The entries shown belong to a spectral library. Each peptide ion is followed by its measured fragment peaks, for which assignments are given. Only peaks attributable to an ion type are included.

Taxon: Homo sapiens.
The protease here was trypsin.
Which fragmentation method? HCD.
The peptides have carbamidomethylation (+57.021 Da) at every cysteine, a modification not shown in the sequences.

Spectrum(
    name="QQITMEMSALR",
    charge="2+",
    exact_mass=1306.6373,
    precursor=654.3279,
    peak_list=[(101.071, 10, "a1"), (102.055, 4, "imm E"), (158.092, 2, "y1-NH3"), (175.119, 16, "y1"), (187.144, 4, "int(IT-CO)"), (197.129, 2, "int(IT-H2O)"), (205.101, 7, "int(TM-CO)"), (215.139, 8, "int(IT)"), (229.129, 2, "a2"), (233.095, 5, "int(TM)"), (239.114, 37, "b2-H2O"), (240.098, 36, "b2-NH3"), (257.124, 21, "b2"), (261.090, 2, "int(ME)"), (288.203, 4, "y2"), (352.198, 13, "b3-H2O"), (353.182, 10, "b3-NH3"), (359.240, 6, "y3"), (362.139, 2, "int(TME)"), (370.208, 7, "b3"), (446.272, 18, "y4"), (453.246, 2, "b4-H2O"), (454.229, 29, "b4-NH3"), (577.313, 39, "y5"), (585.269, 4, "b5-NH3"), (645.321, 28, "precursor-H2O++"), (688.344, 2, "y6-H2O"), (706.356, 56, "y6"), (713.328, 2, "b6-H2O"), (837.396, 52, "y7"), (920.434, 3, "y8-H2O"), (938.444, 100, "y8"), (1002.439, 2, "b9-H2O"), (1051.528, 59, "y9"), (1179.589, 2, "y10")]
)
Confidence: confident, 99%

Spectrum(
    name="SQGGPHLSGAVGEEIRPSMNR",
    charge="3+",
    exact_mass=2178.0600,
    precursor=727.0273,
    peak_list=[(175.118, 28, "y1"), (216.096, 19, "b2"), (437.241, 38, "y7++"), (501.759, 10, "y8++"), (564.251, 18, "b6"), (604.283, 19, "y5"), (636.320, 8, "y18+++"), (636.654, 18, "y18+++ M+1"), (649.339, 8, "a7"), (655.331, 60, "y19+++"), (677.328, 19, "b7"), (708.359, 32, "y13++"), (721.021, 19, "precursor-H2O+++"), (721.359, 37, "precursor-NH3+++"), (743.359, 7, "y6-NH3"), (751.873, 100, "y14++"), (764.358, 8, "b8"), (788.390, 9, "b16++"), (808.415, 66, "y15++"), (876.941, 15, "y16++"), (877.437, 20, "y16++ M+1"), (925.470, 17, "y17++"), (982.490, 32, "y19++")]
)
Confidence: confident, 99%